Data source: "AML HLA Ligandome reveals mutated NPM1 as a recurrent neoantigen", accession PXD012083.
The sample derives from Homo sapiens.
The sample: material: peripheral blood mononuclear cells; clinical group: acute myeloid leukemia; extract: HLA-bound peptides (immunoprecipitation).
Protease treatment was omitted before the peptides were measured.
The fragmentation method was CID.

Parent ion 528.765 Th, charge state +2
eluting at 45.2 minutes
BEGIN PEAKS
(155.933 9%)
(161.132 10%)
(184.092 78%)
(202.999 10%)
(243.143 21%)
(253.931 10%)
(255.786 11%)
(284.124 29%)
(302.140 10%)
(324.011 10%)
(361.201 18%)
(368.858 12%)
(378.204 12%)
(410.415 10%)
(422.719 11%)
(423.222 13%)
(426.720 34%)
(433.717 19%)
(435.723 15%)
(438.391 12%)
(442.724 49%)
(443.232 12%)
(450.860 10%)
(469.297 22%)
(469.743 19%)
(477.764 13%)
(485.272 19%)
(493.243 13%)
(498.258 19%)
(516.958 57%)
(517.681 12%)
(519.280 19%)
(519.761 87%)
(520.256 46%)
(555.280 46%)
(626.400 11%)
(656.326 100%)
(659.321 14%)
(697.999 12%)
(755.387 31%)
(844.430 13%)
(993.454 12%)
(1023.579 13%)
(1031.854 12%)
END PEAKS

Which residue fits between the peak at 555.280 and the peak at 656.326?
Measured gap 101.046 versus residue mass 101.048: a match to threonine (T).

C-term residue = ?
Tryptophan, written W.

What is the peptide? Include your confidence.
ATEVTGHRW
Confidence in the match: very high, 99%
Other contenders: none found

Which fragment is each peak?
656.326 y5, 519.761 parent-H2O^2+, 442.724 y7^2+, 555.280 y4, 520.256 parent-NH3^2+, 426.720 b8^2+, 755.387 y6, 284.124 b3-H2O, 433.717 y7-H2O^2+, 498.258 y3, 361.201 y2, 493.243 y8^2+, 378.204 y6^2+, 302.140 b3

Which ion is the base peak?
At m/z 656.326: y5, corresponding to the last 5 residues (TGHRW), charge 1+.